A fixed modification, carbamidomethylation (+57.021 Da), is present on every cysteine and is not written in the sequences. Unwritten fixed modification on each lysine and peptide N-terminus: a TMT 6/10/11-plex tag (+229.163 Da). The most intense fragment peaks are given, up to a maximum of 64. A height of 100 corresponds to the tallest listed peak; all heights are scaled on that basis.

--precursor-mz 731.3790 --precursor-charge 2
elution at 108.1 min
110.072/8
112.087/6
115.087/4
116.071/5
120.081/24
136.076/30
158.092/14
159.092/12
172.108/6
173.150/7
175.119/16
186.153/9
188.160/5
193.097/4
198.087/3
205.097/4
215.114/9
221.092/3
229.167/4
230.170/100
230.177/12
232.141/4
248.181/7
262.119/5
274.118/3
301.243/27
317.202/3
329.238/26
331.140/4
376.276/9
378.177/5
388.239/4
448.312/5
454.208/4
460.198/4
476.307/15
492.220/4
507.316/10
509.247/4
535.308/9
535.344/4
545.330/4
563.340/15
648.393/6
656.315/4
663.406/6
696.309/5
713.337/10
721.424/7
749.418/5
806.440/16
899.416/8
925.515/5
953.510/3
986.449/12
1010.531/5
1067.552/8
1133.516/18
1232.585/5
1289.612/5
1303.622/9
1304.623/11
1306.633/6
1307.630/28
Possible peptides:
1. VFSWGFGGYGR (near certain)
Mods: only the fixed ones | Calculated monoisotopic mass: 1460.7404 Da | Mass error: +2.1 ppm | Intensity explained: 71% | Backbone bonds with an ion: 10 of 10 | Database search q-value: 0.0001 | Observed mass: 1460.743 Da
Identified fragments: 230.170 tag ion, 136.076 immonium Y, 301.243 a1, 329.238 b1, 120.081 immonium F, 1133.516 y10, 806.440 b5, 175.119 y1, 563.340 b3, 476.307 b2, 158.092 y1-NH3, 159.092 immonium W, 986.449 y9, 713.337 y7, 215.114 y2-NH3, 1067.552 b8, 899.416 y8, 721.424 a4, 112.087 immonium R-NH3, 378.177 y3-NH3, 749.418 b4, 925.515 a6, 696.309 y7-NH3, 1010.531 b7, 262.119 GFG internal, 448.312 a2, 545.330 b3-H2O, 509.247 y5, 331.140 SWG internal, 492.220 y5-NH3, 205.097 GF internal, 535.344 a3, 232.141 y2, 193.097 GY-CO internal, 656.315 y6, 221.092 GY internal, 953.510 b6, 274.118 SW internal

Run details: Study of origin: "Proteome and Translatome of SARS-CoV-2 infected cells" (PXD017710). The sample comes from Homo sapiens. Sample conditions: run type: fraction series; material: cells; fraction: 8. The proteins were cleaved with trypsin. Spectra were acquired by HCD fragmentation; the instrument was Q Exactive HF.